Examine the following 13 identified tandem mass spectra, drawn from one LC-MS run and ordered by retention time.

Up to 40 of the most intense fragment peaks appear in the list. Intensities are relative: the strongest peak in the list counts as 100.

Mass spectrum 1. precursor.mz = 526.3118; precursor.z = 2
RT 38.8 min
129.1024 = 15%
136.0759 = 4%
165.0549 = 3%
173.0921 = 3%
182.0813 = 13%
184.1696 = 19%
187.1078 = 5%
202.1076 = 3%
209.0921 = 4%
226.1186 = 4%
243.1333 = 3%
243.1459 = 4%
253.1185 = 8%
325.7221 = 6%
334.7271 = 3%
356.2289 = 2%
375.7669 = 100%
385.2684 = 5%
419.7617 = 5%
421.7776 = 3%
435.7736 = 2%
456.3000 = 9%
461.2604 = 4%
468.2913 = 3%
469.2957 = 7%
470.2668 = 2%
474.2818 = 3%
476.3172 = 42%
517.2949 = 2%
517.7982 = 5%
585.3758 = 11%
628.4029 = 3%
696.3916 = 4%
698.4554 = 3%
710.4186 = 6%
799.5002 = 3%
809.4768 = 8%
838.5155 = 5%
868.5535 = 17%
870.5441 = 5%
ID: NKLKTITAY
Chance of being right: 99%
Not ruled out: none
Peak annotations:
182.0813,y1 +Y
253.1185,y2 +A
696.3916,y6
809.4768,y7 +L
243.1459,b2 +NK
356.2289,b3 +L
585.3758,b5 +KT
698.4554,b6 +I
799.5002,b7 +T
870.5441,b8 +A
435.7736,b8++
226.1186,b2-NH3
517.7982,p-NH3++
136.0759,immonium Y

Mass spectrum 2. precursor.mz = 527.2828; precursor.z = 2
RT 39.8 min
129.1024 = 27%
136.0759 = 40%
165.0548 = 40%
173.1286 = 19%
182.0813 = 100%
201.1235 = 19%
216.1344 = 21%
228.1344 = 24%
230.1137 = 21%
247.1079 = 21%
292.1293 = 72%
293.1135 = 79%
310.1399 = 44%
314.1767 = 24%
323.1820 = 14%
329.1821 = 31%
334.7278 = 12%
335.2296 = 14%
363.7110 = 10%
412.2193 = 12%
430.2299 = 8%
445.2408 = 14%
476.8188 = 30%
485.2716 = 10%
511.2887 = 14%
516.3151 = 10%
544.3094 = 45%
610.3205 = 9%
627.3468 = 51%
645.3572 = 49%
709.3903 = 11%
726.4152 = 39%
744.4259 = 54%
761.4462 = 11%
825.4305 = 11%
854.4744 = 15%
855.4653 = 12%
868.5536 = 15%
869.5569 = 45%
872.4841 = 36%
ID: SKTQVTVQY
Chance of being right: 99%
Not ruled out: none
Peak annotations:
182.0813,y1 +Y
310.1399,y2 +Q
216.1344,b2 +SK
445.2408,b4 +TQ
544.3094,b5 +V
645.3572,b6 +T
323.1820,b6++
744.4259,b7 +V
872.4841,b8 +Q
292.1293,y2-H2O
293.1135,y2-NH3
627.3468,b6-H2O
314.1767,b6-H2O++
726.4152,b7-H2O
363.7110,b7-H2O++
854.4744,b8-H2O
855.4653,b8-NH3
516.3151,a5
173.1286,int. VT-CO
201.1235,int. VT
228.1344,int. QV
230.1137,int. TQ
329.1821,int. TQV
430.2299,int. TQVT
136.0759,immonium Y

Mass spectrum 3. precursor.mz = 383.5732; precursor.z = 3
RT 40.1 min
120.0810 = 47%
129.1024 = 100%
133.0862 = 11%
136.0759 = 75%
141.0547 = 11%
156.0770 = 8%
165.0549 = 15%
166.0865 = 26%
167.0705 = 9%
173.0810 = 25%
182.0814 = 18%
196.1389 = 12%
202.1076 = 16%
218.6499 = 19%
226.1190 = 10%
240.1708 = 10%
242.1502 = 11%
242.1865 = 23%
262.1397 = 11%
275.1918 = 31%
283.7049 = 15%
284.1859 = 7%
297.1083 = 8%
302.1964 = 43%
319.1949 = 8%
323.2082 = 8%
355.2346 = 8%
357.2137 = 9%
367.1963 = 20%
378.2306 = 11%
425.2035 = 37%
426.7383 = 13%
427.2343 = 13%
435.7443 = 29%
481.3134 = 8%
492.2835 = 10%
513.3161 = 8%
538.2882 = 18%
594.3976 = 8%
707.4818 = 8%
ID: KKLQLIKDY
Chance of being right: 99%
Not ruled out: none
Peak annotations:
182.0814,y1 +Y
297.1083,y2 +D
425.2035,y3 +K
538.2882,y4 +I
129.1024,b2++ +KK
240.1708,b2-NH3
481.3134,b4-NH3
594.3976,b5-NH3
707.4818,b6-NH3
355.2346,int. LQL
357.2137,int. IKD
136.0759,immonium Y

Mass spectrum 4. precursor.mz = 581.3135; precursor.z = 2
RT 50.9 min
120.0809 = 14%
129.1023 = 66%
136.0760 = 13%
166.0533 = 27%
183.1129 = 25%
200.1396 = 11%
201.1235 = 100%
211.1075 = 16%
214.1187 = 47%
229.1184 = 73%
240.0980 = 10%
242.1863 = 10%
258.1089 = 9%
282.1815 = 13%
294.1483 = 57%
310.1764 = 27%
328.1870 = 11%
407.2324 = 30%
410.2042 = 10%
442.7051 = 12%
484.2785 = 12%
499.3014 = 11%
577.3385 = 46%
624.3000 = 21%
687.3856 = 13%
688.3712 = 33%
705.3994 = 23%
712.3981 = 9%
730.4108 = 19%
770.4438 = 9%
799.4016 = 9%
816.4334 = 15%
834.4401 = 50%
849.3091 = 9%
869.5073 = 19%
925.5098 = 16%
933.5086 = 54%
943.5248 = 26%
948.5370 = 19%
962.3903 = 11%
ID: EVVEQGLLKM(ox)
Chance of being right: 99%
Not ruled out: none
Peak annotations:
166.0533,y1 +M(ox)
294.1483,y2 +K
407.2324,y3 +L
577.3385,y5 +GL
705.3994,y6 +Q
834.4401,y7 +E
933.5086,y8 +V
229.1184,b2 +EV
328.1870,b3 +V
688.3712,y6-NH3
770.4438,y7-CH4SO
816.4334,y7-H2O
869.5073,y8-CH4SO
211.1075,b2-H2O
310.1764,b3-H2O
624.3000,b6-H2O
201.1235,a2
240.0980,int. EQ-H2O
242.1863,int. LK
258.1089,int. EQ

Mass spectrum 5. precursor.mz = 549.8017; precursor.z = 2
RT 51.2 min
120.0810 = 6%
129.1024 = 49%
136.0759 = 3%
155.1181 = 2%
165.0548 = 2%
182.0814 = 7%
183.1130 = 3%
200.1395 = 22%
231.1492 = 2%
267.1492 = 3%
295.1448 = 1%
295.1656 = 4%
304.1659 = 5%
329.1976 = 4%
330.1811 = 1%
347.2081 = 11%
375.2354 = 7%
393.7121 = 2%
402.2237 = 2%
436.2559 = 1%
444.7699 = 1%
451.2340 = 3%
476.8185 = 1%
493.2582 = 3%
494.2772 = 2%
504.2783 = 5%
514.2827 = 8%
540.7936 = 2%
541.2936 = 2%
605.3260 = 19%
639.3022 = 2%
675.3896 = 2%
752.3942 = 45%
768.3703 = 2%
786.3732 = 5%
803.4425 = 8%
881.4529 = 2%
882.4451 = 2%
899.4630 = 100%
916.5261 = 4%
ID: AKFFTESRL
Chance of being right: 99%
Not ruled out: none
Peak annotations:
375.2354,y3 +SRL
504.2783,y4 +E
605.3260,y5 +T
752.3942,y6 +F
899.4630,y7 +F
514.2827,y8++ +K
200.1395,b2 +AK
347.2081,b3 +F
494.2772,b4 +F
881.4529,y7-H2O
183.1130,b2-NH3
329.1976,b3-H2O
330.1811,b3-NH3
540.7936,p-H2O++
541.2936,p-NH3++
267.1492,int. FF-CO
295.1448,int. FF
120.0810,immonium F

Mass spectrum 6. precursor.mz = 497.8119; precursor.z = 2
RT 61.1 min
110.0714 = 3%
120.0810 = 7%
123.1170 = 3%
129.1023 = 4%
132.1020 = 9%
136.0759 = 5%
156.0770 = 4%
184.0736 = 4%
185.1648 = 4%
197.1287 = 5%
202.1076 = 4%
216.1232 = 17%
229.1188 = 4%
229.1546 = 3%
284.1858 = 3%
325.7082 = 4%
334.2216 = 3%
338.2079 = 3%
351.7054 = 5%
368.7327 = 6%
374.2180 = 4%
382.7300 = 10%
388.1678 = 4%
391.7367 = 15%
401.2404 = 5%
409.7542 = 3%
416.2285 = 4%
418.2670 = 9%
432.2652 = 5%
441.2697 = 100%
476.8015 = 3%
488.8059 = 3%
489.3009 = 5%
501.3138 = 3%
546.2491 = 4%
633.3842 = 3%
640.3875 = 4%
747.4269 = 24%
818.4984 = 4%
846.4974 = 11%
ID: (pyro)-QILRRNVL
Chance of being right: 99%
Not ruled out: none
Peak annotations:
132.1020,y1 +L
501.3138,y4 +RNV
338.2079,b3 +(pyro)-QIL
325.7082,b5++ +RR
382.7300,b6++ +N
432.2652,b7++ +V
640.3875,y5-NH3
633.3842,b5-NH3
747.4269,b6-NH3
374.2180,b6-NH3++
846.4974,b7-NH3
197.1287,a2
488.8059,p-H2O++
489.3009,p-NH3++

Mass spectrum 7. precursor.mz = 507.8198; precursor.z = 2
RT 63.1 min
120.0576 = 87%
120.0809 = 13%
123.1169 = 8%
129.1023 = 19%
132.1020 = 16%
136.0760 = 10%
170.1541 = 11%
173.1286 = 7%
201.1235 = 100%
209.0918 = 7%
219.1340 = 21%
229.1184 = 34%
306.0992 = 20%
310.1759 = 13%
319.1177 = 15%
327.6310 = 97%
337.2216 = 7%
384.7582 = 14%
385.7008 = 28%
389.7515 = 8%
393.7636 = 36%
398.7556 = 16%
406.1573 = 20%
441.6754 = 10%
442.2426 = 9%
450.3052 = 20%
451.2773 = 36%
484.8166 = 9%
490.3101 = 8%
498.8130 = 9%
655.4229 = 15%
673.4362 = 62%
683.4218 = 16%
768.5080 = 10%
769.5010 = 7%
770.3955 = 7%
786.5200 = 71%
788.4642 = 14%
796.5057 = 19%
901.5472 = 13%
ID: DLLGRKLSI
Chance of being right: 99%
Not ruled out: none
Peak annotations:
132.1020,y1 +I
219.1340,y2 +S
673.4362,y6
337.2216,y6++
786.5200,y7 +L
393.7636,y7++
450.3052,y8++ +L
229.1184,b2 +DL
683.4218,b6
796.5057,b7 +L
398.7556,b7++
655.4229,y6-H2O
768.5080,y7-H2O
769.5010,y7-NH3
384.7582,y7-H2O++
389.7515,b7-H2O++
201.1235,a2
498.8130,p-H2O++

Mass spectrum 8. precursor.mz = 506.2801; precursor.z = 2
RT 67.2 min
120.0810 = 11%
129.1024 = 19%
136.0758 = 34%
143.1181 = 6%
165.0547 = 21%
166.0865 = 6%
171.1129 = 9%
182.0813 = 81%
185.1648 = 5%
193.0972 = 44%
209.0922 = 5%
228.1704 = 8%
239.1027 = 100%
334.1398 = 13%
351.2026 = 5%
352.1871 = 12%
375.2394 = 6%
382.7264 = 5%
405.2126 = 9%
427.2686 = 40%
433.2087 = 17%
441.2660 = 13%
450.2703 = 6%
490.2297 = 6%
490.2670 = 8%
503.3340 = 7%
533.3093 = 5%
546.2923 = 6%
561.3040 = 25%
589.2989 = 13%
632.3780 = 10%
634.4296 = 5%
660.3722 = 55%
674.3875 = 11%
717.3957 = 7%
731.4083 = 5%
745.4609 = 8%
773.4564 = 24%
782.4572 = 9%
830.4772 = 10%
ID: VKFDAVIGY
Chance of being right: 99%
Not ruled out: none
Peak annotations:
182.0813,y1 +Y
239.1027,y2 +G
352.1871,y3 +I
228.1704,b2 +VK
375.2394,b3 +F
490.2670,b4 +D
561.3040,b5 +A
660.3722,b6 +V
773.4564,b7 +I
830.4772,b8 +G
533.3093,a5
632.3780,a6
745.4609,a7
143.1181,int. AV-CO
171.1129,int. AV
334.1398,int. FDA
433.2087,int. FDAV
120.0810,immonium F
136.0758,immonium Y

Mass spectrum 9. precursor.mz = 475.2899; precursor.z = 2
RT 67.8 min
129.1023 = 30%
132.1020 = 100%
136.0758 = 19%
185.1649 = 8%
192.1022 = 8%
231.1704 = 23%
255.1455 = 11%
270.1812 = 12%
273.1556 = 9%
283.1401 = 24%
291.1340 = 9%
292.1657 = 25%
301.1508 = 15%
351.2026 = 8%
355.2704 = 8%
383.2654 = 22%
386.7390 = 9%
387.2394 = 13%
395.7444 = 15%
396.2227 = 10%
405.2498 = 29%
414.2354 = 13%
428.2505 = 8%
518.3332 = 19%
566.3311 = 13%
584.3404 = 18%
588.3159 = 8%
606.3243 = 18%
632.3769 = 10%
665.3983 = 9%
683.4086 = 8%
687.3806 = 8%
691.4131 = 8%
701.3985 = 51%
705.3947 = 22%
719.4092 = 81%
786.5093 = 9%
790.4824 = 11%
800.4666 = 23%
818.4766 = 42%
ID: YKILGGSVL
Chance of being right: 99%
Not ruled out: none
Peak annotations:
132.1020,y1 +L
231.1704,y2 +V
786.5093,y8
292.1657,b2 +YK
405.2498,b3 +I
518.3332,b4 +L
632.3769,b6 +GG
719.4092,b7 +S
818.4766,b8 +V
414.2354,y5-H2O
387.2394,b3-H2O
701.3985,b7-H2O
351.2026,b7-H2O++
800.4666,b8-H2O
691.4131,a7
790.4824,a8
301.1508,int. GGSV
355.2704,int. KIL
136.0758,immonium Y

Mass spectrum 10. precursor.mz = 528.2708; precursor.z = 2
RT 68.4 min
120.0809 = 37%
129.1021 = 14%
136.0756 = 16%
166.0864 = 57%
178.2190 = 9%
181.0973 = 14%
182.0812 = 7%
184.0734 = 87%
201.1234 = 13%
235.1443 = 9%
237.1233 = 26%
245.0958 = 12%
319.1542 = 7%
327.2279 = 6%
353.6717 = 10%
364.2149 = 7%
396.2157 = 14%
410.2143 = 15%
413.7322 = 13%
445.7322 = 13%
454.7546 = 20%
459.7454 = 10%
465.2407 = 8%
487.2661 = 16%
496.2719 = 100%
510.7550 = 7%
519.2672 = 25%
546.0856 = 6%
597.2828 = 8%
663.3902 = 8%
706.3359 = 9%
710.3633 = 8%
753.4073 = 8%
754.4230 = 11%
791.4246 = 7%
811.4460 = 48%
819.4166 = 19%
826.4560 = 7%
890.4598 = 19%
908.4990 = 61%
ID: M(ox)PGTRFIAF
Chance of being right: 99%
Not ruled out: none
Peak annotations:
166.0864,y1 +F
237.1233,y2 +A
754.4230,y6
811.4460,y7 +G
908.4990,y8 +P
454.7546,y8++
245.0958,b2 +M(ox)P
706.3359,b6
353.6717,b6++
819.4166,b7 +I
410.2143,b7++
890.4598,b8 +A
445.7322,b8++
181.0973,b2-CH4SO
826.4560,b8-CH4SO
791.4246,a7
496.2719,p-CH4SO++
519.2672,p-H2O++
120.0809,immonium F

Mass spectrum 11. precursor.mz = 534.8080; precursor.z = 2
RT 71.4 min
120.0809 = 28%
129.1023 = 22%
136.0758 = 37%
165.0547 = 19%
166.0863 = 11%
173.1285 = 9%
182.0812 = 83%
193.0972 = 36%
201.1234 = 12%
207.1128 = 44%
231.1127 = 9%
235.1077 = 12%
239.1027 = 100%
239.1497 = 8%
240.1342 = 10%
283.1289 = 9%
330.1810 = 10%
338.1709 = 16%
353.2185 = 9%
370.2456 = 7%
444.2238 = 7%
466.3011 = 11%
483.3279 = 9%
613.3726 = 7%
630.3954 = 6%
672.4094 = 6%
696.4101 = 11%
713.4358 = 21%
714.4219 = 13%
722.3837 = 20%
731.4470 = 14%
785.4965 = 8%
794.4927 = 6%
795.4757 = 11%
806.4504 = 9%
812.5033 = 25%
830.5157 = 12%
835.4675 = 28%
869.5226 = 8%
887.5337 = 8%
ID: QKLIFTVGY
Chance of being right: 99%
Not ruled out: none
Peak annotations:
182.0812,y1 +Y
239.1027,y2 +G
338.1709,y3 +V
370.2456,b3 +QKL
483.3279,b4 +I
630.3954,b5 +F
731.4470,b6 +T
830.5157,b7 +V
887.5337,b8 +G
239.1497,b2-H2O
240.1342,b2-NH3
353.2185,b3-NH3
466.3011,b4-NH3
613.3726,b5-NH3
713.4358,b6-H2O
714.4219,b6-NH3
812.5033,b7-H2O
869.5226,b8-H2O
173.1285,int. TV-CO
201.1234,int. TV
120.0809,immonium F
136.0758,immonium Y

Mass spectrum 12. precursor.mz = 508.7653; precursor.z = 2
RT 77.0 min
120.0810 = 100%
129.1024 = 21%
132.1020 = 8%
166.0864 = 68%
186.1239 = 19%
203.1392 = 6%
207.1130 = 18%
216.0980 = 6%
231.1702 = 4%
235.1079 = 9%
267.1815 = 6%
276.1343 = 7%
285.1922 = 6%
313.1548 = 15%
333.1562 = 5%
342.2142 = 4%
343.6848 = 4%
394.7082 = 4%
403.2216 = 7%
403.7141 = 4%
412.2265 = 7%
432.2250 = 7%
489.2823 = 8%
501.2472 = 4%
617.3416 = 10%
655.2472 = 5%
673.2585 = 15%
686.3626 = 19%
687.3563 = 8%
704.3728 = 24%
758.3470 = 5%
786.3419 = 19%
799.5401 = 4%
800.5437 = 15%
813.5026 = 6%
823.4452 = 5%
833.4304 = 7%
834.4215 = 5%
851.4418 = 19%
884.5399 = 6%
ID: GKVGFQSFF
Chance of being right: 99%
Not ruled out: none
Peak annotations:
166.0864,y1 +F
313.1548,y2 +F
186.1239,b2 +GK
285.1922,b3 +V
342.2142,b4 +G
489.2823,b5 +F
617.3416,b6 +Q
704.3728,b7 +S
851.4418,b8 +F
267.1815,b3-H2O
686.3626,b7-H2O
343.6848,b7-H2O++
833.4304,b8-H2O
834.4215,b8-NH3
823.4452,a8
207.1130,int. SF-CO
216.0980,int. QS
235.1079,int. SF
276.1343,int. FQ
333.1562,int. GFQ
432.2250,int. VGFQ
120.0810,immonium F

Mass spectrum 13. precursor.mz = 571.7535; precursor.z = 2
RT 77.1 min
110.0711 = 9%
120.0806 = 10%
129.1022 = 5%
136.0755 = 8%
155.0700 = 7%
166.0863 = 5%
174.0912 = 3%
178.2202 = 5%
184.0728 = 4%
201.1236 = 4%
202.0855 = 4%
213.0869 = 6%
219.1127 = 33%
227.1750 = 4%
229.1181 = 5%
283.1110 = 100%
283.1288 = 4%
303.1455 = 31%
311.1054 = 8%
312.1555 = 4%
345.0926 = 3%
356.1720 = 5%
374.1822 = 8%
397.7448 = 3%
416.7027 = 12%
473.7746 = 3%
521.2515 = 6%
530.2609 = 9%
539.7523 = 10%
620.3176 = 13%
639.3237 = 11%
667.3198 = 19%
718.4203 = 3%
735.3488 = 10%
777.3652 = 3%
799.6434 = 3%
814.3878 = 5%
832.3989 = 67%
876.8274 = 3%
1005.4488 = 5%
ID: M(ox)YPDVFAHF
Chance of being right: 99%
Not ruled out: none
Peak annotations:
166.0863,y1 +F
303.1455,y2 +H
374.1822,y3 +A
521.2515,y4 +F
620.3176,y5 +V
735.3488,y6 +D
832.3989,y7 +P
416.7027,y7++
311.1054,b2 +M(ox)Y
356.1720,y3-H2O
814.3878,y7-H2O
283.1110,a2
539.7523,p-CH4SO++
213.0869,int. PD
219.1127,int. FA
312.1555,int. PDV
530.2609,int. PDVFA
667.3198,int. PDVFAH
110.0711,immonium H
120.0806,immonium F
136.0755,immonium Y

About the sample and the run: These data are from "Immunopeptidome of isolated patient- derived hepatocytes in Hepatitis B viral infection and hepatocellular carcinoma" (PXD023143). Taxon: Homo sapiens. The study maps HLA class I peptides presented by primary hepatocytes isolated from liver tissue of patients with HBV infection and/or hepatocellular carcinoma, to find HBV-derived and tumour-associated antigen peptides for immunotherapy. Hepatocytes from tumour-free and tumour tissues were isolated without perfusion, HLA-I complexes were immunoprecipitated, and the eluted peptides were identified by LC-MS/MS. Recorded for this sample: extract: HLA-I bound peptides (immunoprecipitation). The peptides went into the measurement without being digested by a protease. Run on Orbitrap Fusion Lumos, fragmented with HCD.